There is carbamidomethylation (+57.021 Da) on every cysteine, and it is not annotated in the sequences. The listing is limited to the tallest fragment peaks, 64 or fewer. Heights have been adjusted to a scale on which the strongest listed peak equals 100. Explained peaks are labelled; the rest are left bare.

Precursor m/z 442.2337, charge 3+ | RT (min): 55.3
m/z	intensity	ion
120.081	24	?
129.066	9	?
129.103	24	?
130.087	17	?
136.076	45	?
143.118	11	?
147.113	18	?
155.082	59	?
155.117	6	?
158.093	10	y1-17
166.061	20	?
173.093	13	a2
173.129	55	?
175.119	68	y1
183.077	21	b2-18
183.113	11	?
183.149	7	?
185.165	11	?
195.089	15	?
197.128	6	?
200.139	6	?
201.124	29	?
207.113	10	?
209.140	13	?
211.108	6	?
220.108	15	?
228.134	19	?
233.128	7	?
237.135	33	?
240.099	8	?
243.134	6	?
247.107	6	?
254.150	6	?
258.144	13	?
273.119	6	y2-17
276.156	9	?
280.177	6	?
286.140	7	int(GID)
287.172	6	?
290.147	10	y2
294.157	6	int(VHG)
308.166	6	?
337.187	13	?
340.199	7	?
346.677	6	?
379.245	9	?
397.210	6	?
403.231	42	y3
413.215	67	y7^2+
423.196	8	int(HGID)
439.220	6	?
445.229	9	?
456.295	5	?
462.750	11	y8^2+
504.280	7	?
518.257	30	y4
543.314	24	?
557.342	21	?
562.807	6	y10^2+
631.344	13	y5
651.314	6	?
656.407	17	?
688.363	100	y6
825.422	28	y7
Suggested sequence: EASLVHGIDLDR - very high, 99%
Mods: none; Formula: C56H93N17O20; Calculated monoisotopic mass: 1323.6783 Da; Precursor error: +0.7 ppm; Backbone bonds with an ion: 9 of 11; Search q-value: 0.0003; Measured neutral mass: 1323.679 Da; Order not shown by the fragments: E1-A2, S3-L4

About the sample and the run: Protein cleavage by trypsin. Peptides were fragmented with HCD and the spectra were recorded on Q Exactive.